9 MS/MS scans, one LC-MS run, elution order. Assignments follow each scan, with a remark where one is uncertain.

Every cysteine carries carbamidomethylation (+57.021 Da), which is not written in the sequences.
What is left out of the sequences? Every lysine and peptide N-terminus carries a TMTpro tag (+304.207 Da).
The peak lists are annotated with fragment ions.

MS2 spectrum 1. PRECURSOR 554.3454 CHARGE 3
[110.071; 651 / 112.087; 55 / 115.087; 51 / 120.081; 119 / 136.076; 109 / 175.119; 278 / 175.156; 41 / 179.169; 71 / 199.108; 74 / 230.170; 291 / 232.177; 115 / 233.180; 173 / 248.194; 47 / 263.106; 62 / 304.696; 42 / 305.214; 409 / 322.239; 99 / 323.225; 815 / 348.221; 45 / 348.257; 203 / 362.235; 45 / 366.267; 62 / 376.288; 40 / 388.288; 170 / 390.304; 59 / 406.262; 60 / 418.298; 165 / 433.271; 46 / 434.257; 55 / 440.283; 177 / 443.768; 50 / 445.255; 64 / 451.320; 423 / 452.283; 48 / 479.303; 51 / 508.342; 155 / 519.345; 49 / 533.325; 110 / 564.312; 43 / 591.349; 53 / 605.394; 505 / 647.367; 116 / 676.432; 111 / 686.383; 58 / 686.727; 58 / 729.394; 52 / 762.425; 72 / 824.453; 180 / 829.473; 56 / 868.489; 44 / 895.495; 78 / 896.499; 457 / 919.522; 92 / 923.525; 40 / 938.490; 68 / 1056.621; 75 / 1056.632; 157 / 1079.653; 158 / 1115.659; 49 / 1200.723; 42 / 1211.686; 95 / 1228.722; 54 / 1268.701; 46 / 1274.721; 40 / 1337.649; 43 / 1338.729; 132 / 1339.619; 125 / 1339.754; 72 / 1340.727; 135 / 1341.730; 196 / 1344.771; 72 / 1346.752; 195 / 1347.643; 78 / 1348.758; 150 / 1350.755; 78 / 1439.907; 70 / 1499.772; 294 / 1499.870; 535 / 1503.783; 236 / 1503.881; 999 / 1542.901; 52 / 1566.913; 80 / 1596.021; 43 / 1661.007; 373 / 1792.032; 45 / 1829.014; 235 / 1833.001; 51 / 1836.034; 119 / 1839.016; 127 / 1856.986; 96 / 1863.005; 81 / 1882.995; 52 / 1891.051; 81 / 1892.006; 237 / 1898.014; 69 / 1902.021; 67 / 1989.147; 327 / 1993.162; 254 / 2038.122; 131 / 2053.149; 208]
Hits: no confident match

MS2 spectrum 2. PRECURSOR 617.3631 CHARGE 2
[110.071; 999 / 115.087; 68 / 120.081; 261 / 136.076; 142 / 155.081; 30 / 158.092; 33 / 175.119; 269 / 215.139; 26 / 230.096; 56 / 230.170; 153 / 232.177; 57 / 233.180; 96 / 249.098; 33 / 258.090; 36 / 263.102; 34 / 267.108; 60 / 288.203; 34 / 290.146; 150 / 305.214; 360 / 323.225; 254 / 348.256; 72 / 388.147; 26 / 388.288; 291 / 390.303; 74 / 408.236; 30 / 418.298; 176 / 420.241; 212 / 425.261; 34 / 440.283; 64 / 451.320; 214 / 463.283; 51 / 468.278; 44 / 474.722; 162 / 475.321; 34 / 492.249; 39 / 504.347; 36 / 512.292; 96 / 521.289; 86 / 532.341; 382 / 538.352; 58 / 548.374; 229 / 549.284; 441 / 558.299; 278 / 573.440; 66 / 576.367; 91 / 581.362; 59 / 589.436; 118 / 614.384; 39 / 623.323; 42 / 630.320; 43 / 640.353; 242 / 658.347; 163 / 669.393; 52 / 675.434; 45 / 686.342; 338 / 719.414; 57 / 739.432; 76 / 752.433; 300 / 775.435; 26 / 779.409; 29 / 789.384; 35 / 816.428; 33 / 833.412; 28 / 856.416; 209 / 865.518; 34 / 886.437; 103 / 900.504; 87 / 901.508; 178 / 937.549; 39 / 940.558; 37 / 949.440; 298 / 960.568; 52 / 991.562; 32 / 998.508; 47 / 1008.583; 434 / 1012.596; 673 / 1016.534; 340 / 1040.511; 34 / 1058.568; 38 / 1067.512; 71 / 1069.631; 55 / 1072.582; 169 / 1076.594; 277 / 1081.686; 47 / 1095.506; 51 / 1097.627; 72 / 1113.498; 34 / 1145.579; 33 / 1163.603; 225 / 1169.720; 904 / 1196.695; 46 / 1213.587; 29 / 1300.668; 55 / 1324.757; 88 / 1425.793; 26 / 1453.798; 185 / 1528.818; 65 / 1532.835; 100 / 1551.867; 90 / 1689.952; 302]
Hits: unassigned
Seems to contain ions of: ASLYPCPETPQER, 3+, precursor 617.98. Ions: y1 175.119, b2 463.283, b3 576.367, y5 630.320, b4 739.432, y7 856.416, y9 1113.498

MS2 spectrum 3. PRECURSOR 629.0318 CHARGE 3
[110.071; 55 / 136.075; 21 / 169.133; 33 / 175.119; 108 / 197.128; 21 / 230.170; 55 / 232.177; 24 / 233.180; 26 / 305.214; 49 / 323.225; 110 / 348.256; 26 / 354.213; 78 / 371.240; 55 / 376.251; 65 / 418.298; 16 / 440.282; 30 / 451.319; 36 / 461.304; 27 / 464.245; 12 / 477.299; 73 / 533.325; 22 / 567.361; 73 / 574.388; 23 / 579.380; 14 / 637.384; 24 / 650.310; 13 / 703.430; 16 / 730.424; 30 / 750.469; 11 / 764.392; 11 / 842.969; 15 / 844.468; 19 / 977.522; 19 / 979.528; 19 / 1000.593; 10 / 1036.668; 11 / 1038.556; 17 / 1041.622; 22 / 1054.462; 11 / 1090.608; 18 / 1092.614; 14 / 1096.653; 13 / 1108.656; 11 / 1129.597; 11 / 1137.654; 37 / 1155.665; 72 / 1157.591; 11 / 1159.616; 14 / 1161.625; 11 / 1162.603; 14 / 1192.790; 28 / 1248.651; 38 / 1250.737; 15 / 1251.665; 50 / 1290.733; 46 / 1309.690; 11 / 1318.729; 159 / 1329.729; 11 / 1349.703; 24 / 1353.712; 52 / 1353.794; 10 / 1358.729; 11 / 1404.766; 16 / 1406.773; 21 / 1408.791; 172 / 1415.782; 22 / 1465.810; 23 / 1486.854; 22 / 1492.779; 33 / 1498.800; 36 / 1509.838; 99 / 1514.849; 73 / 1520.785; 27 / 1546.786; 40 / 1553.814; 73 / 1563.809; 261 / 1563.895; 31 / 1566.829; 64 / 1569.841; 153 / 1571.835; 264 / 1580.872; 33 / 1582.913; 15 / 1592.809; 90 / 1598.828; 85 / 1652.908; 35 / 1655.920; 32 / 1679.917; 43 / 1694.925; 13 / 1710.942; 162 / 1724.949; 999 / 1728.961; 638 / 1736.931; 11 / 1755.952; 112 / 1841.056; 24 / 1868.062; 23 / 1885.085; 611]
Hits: no peptide assigned

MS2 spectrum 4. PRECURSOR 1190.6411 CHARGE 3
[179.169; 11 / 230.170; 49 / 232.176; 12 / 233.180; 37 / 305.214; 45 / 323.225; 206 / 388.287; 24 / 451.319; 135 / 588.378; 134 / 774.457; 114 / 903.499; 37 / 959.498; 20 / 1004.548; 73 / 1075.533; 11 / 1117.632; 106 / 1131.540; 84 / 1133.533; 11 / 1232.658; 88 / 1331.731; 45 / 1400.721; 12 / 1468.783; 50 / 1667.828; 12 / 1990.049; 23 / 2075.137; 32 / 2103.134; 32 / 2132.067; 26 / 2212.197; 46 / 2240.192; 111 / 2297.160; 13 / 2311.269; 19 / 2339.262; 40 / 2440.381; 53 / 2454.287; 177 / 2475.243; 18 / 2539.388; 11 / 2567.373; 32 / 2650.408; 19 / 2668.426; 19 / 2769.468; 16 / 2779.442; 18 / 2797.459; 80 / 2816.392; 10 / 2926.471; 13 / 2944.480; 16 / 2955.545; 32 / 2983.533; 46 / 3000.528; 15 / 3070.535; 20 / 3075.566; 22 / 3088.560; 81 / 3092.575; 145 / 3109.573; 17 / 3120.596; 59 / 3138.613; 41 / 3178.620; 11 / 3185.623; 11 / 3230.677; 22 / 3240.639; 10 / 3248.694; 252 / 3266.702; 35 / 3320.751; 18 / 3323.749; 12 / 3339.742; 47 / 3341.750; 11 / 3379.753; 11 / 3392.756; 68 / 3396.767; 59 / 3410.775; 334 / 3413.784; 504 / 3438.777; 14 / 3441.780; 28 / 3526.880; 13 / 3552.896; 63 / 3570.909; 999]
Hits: none found

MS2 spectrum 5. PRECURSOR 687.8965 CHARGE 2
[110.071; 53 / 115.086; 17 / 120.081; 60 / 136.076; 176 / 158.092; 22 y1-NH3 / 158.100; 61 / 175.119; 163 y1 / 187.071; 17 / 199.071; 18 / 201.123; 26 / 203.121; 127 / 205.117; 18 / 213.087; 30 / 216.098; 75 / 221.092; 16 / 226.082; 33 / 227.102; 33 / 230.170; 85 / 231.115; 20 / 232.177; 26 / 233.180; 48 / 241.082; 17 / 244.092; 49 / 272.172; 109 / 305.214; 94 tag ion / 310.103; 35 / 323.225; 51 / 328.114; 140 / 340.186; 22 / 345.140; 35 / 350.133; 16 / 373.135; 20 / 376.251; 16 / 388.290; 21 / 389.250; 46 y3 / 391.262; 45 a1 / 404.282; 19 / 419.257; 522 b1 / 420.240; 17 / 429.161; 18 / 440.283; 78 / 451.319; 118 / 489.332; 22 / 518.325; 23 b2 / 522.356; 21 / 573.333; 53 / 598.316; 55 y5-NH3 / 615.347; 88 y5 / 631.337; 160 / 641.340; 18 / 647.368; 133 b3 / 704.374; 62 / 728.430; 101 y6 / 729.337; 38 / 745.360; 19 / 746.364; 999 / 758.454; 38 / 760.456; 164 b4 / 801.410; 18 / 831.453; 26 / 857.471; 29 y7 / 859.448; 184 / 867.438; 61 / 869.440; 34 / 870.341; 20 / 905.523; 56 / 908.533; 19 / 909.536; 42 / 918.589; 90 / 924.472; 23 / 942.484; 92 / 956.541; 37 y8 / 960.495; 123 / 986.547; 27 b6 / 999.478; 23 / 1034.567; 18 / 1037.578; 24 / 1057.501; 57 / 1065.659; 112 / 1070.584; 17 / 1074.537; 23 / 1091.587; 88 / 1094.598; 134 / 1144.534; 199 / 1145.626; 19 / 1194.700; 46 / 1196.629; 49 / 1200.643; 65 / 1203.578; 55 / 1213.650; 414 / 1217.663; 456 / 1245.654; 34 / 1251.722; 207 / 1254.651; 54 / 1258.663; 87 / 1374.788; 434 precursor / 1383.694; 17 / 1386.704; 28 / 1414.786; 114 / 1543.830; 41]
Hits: {"NVEIPELTR": "65%", "none of these": "35%"}

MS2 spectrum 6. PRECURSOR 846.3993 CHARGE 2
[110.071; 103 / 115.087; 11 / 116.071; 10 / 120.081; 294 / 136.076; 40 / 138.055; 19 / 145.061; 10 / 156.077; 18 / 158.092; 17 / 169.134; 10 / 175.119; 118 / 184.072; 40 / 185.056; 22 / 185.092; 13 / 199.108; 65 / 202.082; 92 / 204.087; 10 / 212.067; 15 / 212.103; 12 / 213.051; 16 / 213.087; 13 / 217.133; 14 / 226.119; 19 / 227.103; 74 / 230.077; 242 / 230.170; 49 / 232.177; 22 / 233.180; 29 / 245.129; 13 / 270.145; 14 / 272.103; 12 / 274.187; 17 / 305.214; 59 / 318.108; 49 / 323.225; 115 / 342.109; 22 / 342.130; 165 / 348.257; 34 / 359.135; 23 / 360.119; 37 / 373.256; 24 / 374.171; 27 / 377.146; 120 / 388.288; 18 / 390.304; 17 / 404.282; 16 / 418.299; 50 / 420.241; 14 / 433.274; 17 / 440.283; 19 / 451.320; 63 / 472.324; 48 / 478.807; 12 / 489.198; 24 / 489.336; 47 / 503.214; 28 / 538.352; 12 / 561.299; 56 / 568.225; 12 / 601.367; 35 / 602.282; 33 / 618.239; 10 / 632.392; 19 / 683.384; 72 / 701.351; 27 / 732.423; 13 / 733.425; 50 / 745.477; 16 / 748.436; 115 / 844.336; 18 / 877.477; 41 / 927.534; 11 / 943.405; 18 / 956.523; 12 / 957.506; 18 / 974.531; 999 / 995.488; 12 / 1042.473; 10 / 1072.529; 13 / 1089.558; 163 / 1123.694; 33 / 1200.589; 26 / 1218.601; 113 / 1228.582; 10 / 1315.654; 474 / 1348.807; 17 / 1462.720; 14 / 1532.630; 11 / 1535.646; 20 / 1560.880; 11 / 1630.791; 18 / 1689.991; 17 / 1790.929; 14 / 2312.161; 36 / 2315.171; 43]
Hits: unidentified

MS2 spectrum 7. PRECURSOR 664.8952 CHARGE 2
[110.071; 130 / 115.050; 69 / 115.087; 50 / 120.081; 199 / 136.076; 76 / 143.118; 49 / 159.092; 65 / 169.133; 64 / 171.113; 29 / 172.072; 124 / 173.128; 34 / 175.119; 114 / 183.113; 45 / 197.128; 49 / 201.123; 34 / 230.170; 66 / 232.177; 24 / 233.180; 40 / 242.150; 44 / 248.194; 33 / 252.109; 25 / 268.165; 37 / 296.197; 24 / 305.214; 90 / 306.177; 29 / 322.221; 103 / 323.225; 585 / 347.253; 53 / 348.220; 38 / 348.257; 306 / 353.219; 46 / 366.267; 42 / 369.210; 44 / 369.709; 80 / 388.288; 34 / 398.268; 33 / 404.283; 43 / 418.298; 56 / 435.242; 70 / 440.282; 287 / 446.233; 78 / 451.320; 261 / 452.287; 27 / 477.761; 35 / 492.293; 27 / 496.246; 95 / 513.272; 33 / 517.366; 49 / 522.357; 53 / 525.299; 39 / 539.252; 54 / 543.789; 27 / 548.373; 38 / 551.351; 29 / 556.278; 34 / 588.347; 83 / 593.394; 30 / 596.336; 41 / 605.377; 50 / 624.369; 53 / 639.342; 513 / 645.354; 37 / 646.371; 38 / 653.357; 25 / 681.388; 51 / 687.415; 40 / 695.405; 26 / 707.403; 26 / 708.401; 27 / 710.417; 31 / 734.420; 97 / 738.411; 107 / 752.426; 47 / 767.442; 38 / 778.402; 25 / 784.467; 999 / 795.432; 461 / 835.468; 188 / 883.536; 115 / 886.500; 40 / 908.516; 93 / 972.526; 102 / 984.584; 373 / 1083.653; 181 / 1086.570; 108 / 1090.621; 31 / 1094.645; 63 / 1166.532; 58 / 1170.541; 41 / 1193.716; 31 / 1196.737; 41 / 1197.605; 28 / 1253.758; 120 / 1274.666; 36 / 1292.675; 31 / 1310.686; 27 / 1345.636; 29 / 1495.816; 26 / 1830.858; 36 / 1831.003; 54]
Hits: not identified

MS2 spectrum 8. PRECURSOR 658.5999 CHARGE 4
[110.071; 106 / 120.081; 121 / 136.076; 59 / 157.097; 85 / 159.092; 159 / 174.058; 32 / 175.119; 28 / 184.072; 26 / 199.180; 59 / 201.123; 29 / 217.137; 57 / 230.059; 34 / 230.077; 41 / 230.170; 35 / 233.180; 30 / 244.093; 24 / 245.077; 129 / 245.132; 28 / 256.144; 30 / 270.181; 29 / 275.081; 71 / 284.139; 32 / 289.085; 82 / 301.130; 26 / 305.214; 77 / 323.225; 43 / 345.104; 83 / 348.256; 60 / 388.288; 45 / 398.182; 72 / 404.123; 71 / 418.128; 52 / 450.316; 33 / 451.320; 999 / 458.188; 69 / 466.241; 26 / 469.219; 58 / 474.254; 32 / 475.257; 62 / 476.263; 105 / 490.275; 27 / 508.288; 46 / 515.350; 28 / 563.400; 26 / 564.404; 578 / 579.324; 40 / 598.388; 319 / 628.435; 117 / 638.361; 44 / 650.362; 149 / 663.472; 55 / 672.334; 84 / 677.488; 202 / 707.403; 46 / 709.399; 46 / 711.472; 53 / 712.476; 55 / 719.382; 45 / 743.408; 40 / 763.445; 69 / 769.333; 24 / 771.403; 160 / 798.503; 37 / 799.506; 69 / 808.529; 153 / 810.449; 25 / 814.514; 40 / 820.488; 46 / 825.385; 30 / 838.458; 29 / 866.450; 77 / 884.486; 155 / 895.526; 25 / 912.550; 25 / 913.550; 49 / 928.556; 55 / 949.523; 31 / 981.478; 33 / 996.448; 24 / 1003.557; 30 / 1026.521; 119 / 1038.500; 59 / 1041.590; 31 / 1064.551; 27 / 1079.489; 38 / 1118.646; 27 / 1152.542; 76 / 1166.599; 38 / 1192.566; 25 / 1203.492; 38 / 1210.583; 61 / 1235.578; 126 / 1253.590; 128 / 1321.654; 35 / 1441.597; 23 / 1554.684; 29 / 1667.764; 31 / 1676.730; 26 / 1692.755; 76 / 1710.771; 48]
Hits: unknown

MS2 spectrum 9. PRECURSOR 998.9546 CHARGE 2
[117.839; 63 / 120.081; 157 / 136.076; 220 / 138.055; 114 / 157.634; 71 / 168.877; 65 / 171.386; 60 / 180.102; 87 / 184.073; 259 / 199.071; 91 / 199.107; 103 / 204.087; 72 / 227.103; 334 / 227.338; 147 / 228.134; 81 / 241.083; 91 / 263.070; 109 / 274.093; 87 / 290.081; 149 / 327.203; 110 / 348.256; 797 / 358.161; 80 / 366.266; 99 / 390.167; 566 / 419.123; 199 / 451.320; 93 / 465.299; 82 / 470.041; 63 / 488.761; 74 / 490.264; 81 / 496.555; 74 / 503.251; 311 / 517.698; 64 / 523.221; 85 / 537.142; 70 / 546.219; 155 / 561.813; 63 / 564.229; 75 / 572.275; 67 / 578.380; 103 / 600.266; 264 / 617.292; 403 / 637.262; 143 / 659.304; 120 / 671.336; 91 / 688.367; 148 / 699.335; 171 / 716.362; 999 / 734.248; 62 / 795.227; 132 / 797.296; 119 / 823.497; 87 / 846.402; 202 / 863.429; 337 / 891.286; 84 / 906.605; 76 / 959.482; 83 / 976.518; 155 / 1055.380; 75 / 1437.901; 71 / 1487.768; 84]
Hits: not identified

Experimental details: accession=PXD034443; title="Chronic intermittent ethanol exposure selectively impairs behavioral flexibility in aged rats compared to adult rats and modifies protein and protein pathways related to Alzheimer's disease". The sample analysed here came from Rattus norvegicus. The sample: material: hippocampus; time: aged (70 weeks old at start); tmt mix: ethanol gavage and water gavage rats; fraction: 21. Proteins were proteolysed with trypsin. Data were collected on Q Exactive HF.